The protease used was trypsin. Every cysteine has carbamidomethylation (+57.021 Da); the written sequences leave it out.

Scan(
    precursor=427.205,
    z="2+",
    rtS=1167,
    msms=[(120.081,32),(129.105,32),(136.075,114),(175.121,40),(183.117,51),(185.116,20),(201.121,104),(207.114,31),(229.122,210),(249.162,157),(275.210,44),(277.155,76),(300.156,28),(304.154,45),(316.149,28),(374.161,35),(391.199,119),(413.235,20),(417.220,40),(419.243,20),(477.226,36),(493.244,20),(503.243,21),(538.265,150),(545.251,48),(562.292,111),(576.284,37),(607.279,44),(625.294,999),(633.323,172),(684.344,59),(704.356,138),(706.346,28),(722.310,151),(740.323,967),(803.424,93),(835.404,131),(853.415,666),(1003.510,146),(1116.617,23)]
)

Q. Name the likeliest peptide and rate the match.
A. IDSFSER
Chance of being right: 0.99

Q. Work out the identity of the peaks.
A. 120.081 -> imm F, 175.121 -> y1, 201.121 -> a2, 229.122 -> b2, 304.154 -> y2, 316.149 -> b3, 374.161 -> y3-NH3, 391.199 -> y3, 538.265 -> y4, 607.279 -> y5-H2O, 625.294 -> y5, 722.310 -> y6-H2O, 740.323 -> y6, 853.415 -> precursor

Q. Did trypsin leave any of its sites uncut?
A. No site was missed.

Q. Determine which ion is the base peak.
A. m/z 625.294 represents y5, namely the last 5 residues (SFSER), charge 1+.

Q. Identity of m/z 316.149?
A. At m/z 316.149 the ion is b3, which denotes the first 3 residues (IDS), charge 1+.